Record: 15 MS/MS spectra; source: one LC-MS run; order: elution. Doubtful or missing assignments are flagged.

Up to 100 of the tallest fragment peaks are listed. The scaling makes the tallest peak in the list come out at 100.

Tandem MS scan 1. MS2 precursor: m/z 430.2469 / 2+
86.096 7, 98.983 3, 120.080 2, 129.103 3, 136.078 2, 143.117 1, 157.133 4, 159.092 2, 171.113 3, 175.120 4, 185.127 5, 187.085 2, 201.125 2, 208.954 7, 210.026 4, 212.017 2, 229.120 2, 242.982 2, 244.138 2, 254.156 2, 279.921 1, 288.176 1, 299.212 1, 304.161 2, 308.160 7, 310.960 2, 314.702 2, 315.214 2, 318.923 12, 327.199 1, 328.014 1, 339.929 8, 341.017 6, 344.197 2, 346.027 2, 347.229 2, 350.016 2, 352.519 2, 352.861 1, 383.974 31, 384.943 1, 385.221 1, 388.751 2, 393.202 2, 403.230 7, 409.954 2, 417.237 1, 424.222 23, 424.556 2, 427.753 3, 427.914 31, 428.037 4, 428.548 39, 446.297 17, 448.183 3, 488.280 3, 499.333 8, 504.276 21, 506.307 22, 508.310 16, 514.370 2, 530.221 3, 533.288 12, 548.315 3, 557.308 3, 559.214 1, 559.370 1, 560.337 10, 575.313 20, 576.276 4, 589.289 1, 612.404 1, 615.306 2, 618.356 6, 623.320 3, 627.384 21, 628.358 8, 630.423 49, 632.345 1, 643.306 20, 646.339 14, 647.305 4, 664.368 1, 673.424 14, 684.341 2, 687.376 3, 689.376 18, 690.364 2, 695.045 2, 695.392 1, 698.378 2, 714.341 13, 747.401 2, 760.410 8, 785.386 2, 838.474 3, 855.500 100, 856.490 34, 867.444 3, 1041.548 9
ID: VAGVVMQR (prob. 90%)
Modified residues: none
Formula: C36H66N12O10S
Monoisotopic mass: 858.4746 Da
Precursor mass error: +5.5 ppm
Intensity explained: 7%
Peak annotations: a2 143.117; b2 171.113; y1 175.120; b4 327.199; y4 533.288; b6 557.308; y5 632.345; y6 689.376; y7 760.410
Apparently also in the isolation window: NDKDGIAATVER (3+, m/z 430.22): y2 304.161; y3 403.230; y4 504.276; b5 530.221; y5 575.313; b6 643.306; b7 714.341

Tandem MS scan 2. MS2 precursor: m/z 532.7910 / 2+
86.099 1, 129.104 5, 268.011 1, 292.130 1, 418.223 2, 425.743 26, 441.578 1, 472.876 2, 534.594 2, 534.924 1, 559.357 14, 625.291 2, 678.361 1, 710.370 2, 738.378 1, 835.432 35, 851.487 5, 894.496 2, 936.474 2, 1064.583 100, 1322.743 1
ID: KTPLESFSR (prob. 99%)
Modified residues: none
Formula: C47H77N13O15
Monoisotopic mass: 1063.5662 Da
Precursor mass error: +1.2 ppm
Intensity explained: 21%
Peak annotations: Imm-L/I 86.099; y7^2+ 418.223; y5 625.291; y6 738.378; y7 835.432; y8 936.474

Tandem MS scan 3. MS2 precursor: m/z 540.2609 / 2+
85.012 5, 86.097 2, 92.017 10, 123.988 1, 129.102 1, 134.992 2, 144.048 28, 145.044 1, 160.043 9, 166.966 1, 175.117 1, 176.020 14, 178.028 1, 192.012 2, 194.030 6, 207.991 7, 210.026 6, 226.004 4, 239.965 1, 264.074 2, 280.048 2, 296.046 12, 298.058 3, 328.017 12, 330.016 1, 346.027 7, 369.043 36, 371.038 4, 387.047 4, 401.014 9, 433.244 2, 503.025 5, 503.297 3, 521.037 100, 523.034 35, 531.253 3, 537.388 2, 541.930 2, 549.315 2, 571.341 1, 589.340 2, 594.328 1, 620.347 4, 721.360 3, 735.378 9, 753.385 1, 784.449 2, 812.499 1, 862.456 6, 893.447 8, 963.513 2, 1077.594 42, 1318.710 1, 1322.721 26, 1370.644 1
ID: ADGTDANFIR (prob. 90%)
Modified residues: none
Formula: C45H70N14O17
Monoisotopic mass: 1078.5043 Da
Precursor mass error: +2.7 ppm
Intensity explained: 6%
Peak annotations: Imm-L/I 86.097; y1 175.117; p-H2O^2+ 531.253; y4 549.315; y5 620.347; y6 735.378; y8 893.447

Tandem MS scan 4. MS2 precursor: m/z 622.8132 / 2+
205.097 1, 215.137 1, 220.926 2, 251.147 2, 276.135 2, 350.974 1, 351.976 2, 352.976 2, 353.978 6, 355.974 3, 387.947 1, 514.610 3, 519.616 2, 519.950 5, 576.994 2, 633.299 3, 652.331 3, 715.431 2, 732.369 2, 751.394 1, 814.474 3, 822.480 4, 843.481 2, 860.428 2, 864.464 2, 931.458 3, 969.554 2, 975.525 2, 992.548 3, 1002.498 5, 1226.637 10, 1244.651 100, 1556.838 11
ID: ELAAQVHDSFK (prob. 90%)
Modified residues: none
Formula: C55H85N15O18
Monoisotopic mass: 1243.6197 Da
Precursor mass error: -6.3 ppm
Intensity explained: 8%
Peak annotations: a2 215.137; y5 633.299; y6 732.369; y7 860.428; y8 931.458; y9 1002.498

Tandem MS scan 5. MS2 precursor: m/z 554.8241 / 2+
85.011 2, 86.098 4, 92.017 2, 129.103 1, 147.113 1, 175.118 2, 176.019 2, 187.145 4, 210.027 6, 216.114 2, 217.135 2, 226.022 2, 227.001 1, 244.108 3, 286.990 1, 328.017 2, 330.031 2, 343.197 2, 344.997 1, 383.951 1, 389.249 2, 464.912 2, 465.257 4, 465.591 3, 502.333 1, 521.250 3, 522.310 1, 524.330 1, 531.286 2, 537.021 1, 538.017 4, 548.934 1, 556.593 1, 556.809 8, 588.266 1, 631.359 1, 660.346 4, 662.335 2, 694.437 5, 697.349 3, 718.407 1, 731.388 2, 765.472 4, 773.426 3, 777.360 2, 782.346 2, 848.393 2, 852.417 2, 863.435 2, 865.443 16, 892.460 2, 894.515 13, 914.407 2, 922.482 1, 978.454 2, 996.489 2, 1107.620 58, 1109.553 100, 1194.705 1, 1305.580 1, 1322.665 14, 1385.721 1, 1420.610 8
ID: TIEAGLVIHR (prob. 90%)
Modified residues: none
Formula: C49H85N15O14
Monoisotopic mass: 1107.6400 Da
Precursor mass error: -5.8 ppm
Intensity explained: 10%
Peak annotations: Imm-L/I 86.098; y1 175.118; a2 187.145; y4 524.330; y6 694.437; y7 765.472; y8 894.515

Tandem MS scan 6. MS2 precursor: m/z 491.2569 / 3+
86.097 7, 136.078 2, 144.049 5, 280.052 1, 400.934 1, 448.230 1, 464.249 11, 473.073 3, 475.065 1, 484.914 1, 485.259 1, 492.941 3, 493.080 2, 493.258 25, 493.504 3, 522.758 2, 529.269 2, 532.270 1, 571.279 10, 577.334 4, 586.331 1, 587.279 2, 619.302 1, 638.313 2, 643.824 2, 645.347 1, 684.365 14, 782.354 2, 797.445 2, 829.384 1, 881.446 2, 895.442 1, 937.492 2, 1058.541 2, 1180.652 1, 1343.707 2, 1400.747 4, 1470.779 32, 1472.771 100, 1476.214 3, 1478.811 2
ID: AGYGRNYLLPYGK (prob. 90%)
Modified residues: none
Formula: C69H102N18O18
Monoisotopic mass: 1470.7619 Da
Precursor mass error: -8.9 ppm
Intensity explained: 14%
Peak annotations: Imm-L/I 86.097; Imm-Y 136.078; b8^2+ 448.230; y4 464.249; p-H2O^3+ 485.259; y5 577.334; b6 619.302; b7 782.354; b8 895.442; y10 1180.652; y11 1343.707; y12 1400.747

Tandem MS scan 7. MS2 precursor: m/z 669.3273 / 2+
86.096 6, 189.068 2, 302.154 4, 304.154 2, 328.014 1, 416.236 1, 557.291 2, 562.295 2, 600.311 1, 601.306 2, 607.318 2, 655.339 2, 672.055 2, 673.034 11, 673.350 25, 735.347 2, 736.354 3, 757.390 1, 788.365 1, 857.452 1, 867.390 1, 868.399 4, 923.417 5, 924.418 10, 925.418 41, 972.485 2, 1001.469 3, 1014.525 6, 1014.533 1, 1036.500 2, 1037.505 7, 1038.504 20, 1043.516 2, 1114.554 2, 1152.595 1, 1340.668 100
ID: GMILGMEDTVSGK (prob. 90%)
Modified residues: none
Formula: C55H96N14O20S2
Monoisotopic mass: 1336.6367 Da
Precursor mass error: +2.5 ppm
Intensity explained: 7%
Peak annotations: Imm-L/I 86.096; b2 189.068; b3 302.154; y7 735.347; y9 923.417; y10 1036.500

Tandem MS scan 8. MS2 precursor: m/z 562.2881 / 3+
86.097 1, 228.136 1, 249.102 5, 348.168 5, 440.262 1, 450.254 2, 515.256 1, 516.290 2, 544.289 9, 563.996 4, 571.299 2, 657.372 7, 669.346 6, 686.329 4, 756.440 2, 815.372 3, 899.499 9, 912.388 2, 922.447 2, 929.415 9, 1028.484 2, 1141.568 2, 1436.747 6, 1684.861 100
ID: (pyro)-QHVPVLVNEDMVGHK (prob. 99%)
Modified residues: cyclisation to pyroglutamate on the N-terminus
Formula: C74H117N21O22S
Monoisotopic mass: 1683.8403 Da
Precursor mass error: +1.3 ppm
Intensity explained: 36%
Peak annotations: Imm-L/I 86.097; b2 249.102; b3 348.168; y4 440.262; a5 516.290; b5 544.289; y5 571.299; b6 657.372; y12^2+ 669.346; y6 686.329; b7 756.440; y7 815.372; y8-NH3 912.388; y8 929.415; y9 1028.484; y10 1141.568; y13 1436.747

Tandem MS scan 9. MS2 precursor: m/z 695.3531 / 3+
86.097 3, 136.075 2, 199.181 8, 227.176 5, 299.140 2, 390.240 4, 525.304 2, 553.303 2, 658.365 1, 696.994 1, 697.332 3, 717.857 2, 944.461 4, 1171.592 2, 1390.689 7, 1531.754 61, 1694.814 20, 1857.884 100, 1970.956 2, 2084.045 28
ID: LIYYPTVTREPFENEGR (prob. 90%)
Modified residues: none
Formula: C95H142N24O29
Monoisotopic mass: 2083.0375 Da
Precursor mass error: +0.0 ppm
Intensity explained: 91%
Peak annotations: Imm-L/I 86.097; Imm-Y 136.075; a2 199.181; b2 227.176; b3 390.240; b4 553.303; y12^2+ 717.857; y13 1531.754; y14 1694.814; y15 1857.884; y16 1970.956; p 2084.045

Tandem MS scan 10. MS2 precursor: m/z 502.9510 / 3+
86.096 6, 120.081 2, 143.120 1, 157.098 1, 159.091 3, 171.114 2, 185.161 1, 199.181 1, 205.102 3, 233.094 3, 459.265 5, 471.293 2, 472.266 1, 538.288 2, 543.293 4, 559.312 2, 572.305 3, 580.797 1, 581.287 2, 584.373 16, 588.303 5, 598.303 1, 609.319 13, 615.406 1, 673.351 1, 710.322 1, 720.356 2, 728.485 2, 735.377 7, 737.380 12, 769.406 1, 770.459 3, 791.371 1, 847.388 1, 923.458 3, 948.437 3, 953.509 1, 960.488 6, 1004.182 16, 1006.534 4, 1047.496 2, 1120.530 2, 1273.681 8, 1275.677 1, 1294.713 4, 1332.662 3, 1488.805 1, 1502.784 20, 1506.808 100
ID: KSALALWQAEYVK (prob. 90%)
Modified residues: none
Formula: C71H111N17O19
Monoisotopic mass: 1505.8242 Da
Precursor mass error: +4.6 ppm
Intensity explained: 24%
Peak annotations: Imm-L/I 86.096; Imm-W 159.091; b5 471.293; y4 538.288; b6 584.373; y5 609.319; y6-NH3 720.356; y6 737.380; b7 770.459; y7 923.458; y11-H2O 1273.681

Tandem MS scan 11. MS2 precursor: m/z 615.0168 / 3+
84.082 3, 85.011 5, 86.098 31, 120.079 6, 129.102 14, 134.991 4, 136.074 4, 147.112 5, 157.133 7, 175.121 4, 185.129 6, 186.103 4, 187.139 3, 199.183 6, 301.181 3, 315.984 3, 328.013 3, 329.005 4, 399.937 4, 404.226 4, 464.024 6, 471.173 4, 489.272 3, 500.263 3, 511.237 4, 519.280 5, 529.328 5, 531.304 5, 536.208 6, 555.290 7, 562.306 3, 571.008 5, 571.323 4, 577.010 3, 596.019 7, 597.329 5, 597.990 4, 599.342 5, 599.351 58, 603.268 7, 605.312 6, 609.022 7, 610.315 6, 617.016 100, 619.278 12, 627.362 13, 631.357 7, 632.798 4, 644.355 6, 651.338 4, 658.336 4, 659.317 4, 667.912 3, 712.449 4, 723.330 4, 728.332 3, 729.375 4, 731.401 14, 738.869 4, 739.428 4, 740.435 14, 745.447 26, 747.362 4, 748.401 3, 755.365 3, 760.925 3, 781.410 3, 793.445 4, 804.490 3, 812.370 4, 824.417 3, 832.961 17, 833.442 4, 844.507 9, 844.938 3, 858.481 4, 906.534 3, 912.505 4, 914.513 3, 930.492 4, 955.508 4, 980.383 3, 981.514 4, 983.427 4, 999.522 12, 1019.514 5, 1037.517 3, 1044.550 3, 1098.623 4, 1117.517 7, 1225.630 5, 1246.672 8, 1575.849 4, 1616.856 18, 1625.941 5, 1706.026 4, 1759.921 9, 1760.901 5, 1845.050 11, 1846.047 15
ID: ILEKLGEESVETIIAAK (prob. 90%)
Modified residues: none
Formula: C82H143N19O28
Monoisotopic mass: 1842.0350 Da
Precursor mass error: -3.5 ppm
Intensity explained: 21%
Peak annotations: Imm-L/I 86.098; y1-H2O 129.102; y1 147.112; a2 199.183; b9^2+ 500.263; b11-H2O^2+ 605.312; p-H2O^3+ 609.022; y7 745.447; y8 844.507; b8 912.505; y9-NH3 914.513; b9-H2O 981.514; b9 999.522; b10 1098.623; y12 1246.672; y15 1616.856

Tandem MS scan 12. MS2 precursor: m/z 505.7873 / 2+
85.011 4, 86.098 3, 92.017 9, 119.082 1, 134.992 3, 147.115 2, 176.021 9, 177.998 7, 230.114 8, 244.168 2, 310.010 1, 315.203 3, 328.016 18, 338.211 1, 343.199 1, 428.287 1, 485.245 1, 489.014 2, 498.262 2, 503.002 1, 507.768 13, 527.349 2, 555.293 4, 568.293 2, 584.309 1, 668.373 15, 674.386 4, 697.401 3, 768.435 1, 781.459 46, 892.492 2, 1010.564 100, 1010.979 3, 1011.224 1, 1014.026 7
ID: TQLLNFFK (prob. 99%)
Modified residues: none
Formula: C49H75N11O12
Monoisotopic mass: 1009.5597 Da
Precursor mass error: +0.4 ppm
Intensity explained: 65%
Peak annotations: Imm-L/I 86.098; y1 147.115; b2 230.114; a3 315.203; b3 343.199; y4 555.293; y5 668.373; y6 781.459; y7-NH3 892.492; p 1010.564

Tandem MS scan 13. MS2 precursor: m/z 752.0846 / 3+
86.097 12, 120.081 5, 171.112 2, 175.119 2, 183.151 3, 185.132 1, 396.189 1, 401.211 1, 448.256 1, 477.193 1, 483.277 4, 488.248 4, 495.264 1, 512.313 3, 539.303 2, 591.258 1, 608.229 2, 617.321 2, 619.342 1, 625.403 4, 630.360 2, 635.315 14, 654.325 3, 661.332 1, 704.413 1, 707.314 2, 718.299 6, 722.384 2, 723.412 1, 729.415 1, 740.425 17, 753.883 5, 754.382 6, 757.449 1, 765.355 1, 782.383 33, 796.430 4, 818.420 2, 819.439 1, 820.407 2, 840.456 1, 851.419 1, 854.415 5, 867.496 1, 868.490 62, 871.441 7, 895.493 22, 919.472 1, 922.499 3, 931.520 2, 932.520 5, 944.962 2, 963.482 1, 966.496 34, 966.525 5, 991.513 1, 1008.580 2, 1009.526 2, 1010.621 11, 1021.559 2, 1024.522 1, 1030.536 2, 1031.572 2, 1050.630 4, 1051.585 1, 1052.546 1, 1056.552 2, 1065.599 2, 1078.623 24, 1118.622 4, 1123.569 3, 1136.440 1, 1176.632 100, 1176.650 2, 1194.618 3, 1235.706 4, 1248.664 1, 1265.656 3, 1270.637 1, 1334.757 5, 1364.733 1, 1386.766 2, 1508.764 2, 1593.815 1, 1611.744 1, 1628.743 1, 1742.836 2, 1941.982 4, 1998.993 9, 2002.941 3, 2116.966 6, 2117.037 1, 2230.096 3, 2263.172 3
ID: RLIELDQPLPLPSYEMVLK (prob. 90%)
Modified residues: none
Formula: C104H172N24O29S
Monoisotopic mass: 2253.2443 Da
Precursor mass error: -5.5 ppm
Intensity explained: 50%
Peak annotations: Imm-L/I 86.097; b8^2+ 483.277; b4 512.313; y5 619.342; b5 625.403; b6-NH3 723.412; b6 740.425; b7 868.490; y8 966.496; a9 1050.630; b9 1078.623; y10 1176.632; y12 1386.766

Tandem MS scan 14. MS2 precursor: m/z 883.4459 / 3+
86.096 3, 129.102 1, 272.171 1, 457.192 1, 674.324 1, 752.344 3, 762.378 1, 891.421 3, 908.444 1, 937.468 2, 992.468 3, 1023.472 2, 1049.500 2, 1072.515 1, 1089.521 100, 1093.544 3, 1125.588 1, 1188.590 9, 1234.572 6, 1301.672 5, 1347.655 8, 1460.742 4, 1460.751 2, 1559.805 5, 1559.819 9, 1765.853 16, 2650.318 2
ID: VKLAGMEDGFGEILVPTEEVVEMR (prob. 90%)
Modified residues: none
Formula: C116H190N28O38S2
Monoisotopic mass: 2647.3237 Da
Precursor mass error: -3.0 ppm
Intensity explained: 77%
Peak annotations: Imm-L/I 86.096; internal PTEE 457.192; y6 762.378; y7 891.421; y8 992.468; y9 1089.521; y10 1188.590; b12 1234.572; y11 1301.672; b13 1347.655; b14 1460.742; b15 1559.819

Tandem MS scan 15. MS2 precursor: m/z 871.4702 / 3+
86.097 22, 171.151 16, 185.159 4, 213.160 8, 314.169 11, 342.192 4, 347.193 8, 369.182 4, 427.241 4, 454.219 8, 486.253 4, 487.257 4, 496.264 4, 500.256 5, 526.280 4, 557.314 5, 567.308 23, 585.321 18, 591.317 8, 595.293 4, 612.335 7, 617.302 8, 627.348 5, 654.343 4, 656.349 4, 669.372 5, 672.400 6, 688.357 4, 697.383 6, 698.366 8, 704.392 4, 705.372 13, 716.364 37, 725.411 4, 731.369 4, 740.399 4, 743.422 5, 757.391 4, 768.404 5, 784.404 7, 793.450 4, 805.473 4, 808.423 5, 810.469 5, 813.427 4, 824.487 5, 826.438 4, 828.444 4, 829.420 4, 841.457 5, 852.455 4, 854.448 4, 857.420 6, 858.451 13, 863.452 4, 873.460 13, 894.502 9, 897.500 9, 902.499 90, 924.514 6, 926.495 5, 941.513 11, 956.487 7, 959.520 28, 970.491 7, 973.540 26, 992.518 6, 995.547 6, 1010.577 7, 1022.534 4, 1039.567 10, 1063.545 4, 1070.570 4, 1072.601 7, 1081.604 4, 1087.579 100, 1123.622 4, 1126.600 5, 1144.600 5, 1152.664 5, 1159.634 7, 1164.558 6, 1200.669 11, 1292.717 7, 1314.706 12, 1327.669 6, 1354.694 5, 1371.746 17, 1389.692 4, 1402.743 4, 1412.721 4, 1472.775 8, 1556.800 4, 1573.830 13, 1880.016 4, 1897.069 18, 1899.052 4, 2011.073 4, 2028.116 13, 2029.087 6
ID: VVDASIMPIITTGNLNAPTIMIAEK (prob. 70%); alternatively VVDASIMPLITTGNLNAPTIMIAEK (prob. 30%)
Mass alone cannot separate the I and L versions.
Peak annotations, assuming the first: Imm-L/I 86.097; a2 171.151; b3 314.169; y3 347.193; b6-H2O 567.308; b6 585.321; y5 591.317; b7-H2O 698.366; y6 704.392; b7 716.364; b8 813.427; y8 902.499; b9 926.495; y9 973.540; b10 1039.567; y10-NH3 1070.570; y10 1087.579; y11 1200.669; y12 1314.706; y13-NH3 1354.694; y13 1371.746; b14 1412.721; y14 1472.775; y15-NH3 1556.800; y15 1573.830; y18-NH3 1880.016; y18 1897.069; y19-NH3 2011.073; y19 2028.116

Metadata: Taxon: Pseudomonas fluorescens. The sample: material: cells; medium: BHI broth; time: 24 h growth; extract: whole-cell lysate, tryptic digest. Cleavage enzyme: trypsin. Measurements were performed with TripleTOF 6600 as the instrument.